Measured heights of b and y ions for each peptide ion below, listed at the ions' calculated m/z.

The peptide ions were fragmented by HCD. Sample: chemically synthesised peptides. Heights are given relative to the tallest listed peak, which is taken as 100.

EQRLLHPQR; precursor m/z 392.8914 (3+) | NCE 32
175.119[44] [y1] 200.619[27] [y3^2]
269.148[7] [y4^2] 303.178[16] [y2]
389.222[3] [b6^2] 400.230[100] [y3]
414.210[15] [b3] 524.312[2] [y8^2]
527.294[15] [b4] 537.289[8] [y4]
640.378[29] [b5] 650.373[1] [y5]
763.457[3] [y6] 777.437[4] [b6]

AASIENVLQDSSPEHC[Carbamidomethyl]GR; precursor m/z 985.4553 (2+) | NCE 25
392.171[29] [y3] 529.230[29] [y4]
685.352[57] [b7] 749.839[29] [y13^2]
755.325[71] [y6] 798.436[14] [b8]
814.360[29] [y14^2] 842.357[29] [y7]
914.418[14] [y16^2] 929.389[57] [y8]
1044.416[57] [y9] 1172.475[86] [y10]
1285.559[100] [y11] 1384.627[14] [y12]
1498.670[14] [y13] 1627.713[14] [y14]

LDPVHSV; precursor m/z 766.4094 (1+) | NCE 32
205.118[2] [y2] 229.118[3] [b2]
326.171[12] [b3] 342.177[100] [y3]
425.239[6] [b4] 441.246[4] [y4]
538.298[57] [y5] 562.298[23] [b5]
649.330[13] [b6] 653.325[6] [y6]

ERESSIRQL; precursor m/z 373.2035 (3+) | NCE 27
132.102[11] [y1] 260.160[1] [y2]
286.151[11] [b2] 415.194[14] [b3]
416.262[100] [y3] 429.725[47] [b7^2]
493.754[35] [b8^2] 502.226[18] [b4]
529.346[50] [y4] 589.258[45] [b5]
616.378[19] [y5] 702.342[3] [b6]
703.410[2] [y6]

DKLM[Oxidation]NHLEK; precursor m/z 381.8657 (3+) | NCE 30
147.113[100] [y1] 244.129[27] [b2]
263.653[37] [y4^2] 276.155[42] [y2]
320.674[16] [y5^2] 357.213[18] [b3]
378.179[18] [b6^2] 389.239[61] [y3]
394.192[31] [y6^2] 450.734[58] [y7^2]
514.781[5] [y8^2] 526.298[22] [y4]
640.341[63] [y5] 755.350[34] [b6]
787.377[24] [y6]

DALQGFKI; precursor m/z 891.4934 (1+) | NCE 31
187.071[42] [b2] 260.197[90] [y2]
300.155[58] [b3] 407.265[24] [y3]
428.214[12] [b4] 464.287[100] [y4]
485.235[90] [b5] 592.345[39] [y5]
632.304[35] [b6] 705.429[31] [y6]
776.466[25] [y7]

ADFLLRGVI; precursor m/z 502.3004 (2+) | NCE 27
132.102[23] [y1] 187.071[29] [b2]
334.140[37] [b3] 409.268[15] [y7^2]
444.293[25] [y4] 447.224[11] [b4]
557.377[100] [y5] 670.461[62] [y6]
716.409[11] [b6] 817.529[60] [y7]
872.499[24] [b8] 932.556[14] [y8]

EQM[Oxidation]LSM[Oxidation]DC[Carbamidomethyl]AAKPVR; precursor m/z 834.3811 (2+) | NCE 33
175.119[20] [y1] 258.108[21] [b2]
371.240[100] [y3] 405.144[13] [b3]
499.335[26] [y4] 570.372[9] [y5]
575.771[6] [y10^2] 632.313[7] [y11^2]
641.409[10] [y6] 705.831[7] [y12^2]
801.440[31] [y7] 916.467[23] [y8]
1063.502[12] [y9] 1150.534[25] [y10]
1263.618[8] [y11]

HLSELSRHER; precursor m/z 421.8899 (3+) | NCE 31
175.119[30] [y1] 251.150[28] [b2]
338.182[3] [b3] 399.222[13] [y6^2]
412.225[4] [b7^2] 441.220[7] [y3]
463.744[4] [y7^2] 467.225[2] [b4]
480.754[1] [b8^2] 507.260[97] [y8^2]
545.275[2] [b9^2] 563.802[100] [y9^2]
823.442[1] [b7]